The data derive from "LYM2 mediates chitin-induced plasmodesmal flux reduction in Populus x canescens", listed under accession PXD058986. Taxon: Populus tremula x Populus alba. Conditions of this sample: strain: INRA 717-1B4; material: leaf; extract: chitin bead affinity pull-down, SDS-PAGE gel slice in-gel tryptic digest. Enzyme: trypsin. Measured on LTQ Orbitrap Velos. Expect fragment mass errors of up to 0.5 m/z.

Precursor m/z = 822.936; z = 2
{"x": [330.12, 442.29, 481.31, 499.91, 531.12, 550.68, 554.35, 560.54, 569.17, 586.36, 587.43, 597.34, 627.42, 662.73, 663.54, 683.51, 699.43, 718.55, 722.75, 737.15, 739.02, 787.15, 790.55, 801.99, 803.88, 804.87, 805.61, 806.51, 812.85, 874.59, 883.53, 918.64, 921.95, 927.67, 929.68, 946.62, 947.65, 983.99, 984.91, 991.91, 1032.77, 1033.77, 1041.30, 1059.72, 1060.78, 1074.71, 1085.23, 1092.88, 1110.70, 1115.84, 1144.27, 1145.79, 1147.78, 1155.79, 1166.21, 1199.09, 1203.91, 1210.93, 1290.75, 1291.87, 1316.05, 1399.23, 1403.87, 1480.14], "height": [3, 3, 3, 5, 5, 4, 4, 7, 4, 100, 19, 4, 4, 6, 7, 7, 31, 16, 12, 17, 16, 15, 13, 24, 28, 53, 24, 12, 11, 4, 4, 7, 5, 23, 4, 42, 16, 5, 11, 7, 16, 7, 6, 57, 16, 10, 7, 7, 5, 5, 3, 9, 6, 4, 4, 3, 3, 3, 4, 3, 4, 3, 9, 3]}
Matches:
  [+57.0215]-AILSEFVEIPAENR (likely, 75%)
Measured neutral mass: 1643.857 Da
Identified fragments: 586.36 = y5, 699.43 = y6, 927.67 = y8, 1074.71 = y9, 1290.75 = y11, 1403.87 = y12, 442.29 = b4, 718.55 = b6, 946.62 = b8, 1059.72 = b9, 918.64 = a8, 587.43 = y5 iso1, 947.65 = b8 iso1, 1060.78 = b9 iso1, 1291.87 = y11 iso1